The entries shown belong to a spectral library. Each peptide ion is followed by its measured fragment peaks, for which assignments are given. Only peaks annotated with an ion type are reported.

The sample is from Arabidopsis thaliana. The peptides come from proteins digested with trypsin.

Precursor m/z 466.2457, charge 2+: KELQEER
158.09 25 y(1)-NH3
175.12 214 y(1)
240.13 131 b(2)-H2O
241.12 45 b(2)-NH3
304.16 235 y(2)
353.22 33 b(3)-H2O
433.20 49 y(3)
457.73 125 precursor-NH3²⁺
561.26 170 y(4)
674.35 999 y(5)
785.38 60 y(6)-H2O
803.39 912 y(6)
Confidence: 99%

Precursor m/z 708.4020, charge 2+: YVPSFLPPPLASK
157.10 139 internal PS-CO
167.08 152 internal PS-H2O
185.09 287 internal PS
185.13 43 internal LA
234.14 47 y(2)
235.11 64 internal SF
235.14 542 a(2)
261.16 36 internal FL
263.14 102 b(2)
314.15 511 internal PSF-H2O
332.16 999 internal PSF
355.22 125 y(7)²⁺
405.25 84 internal LPPP
445.25 428 internal PSFL
476.29 88 y(9)-H2O²⁺
515.32 103 y(5)
542.30 55 internal PSFLP
577.34 370 y(11)²⁺
612.37 432 y(6)
691.41 160 y(7)-H2O
822.50 501 y(8)
969.58 242 y(9)
1056.62 344 y(10)
1153.67 446 y(11)
Confidence: 99%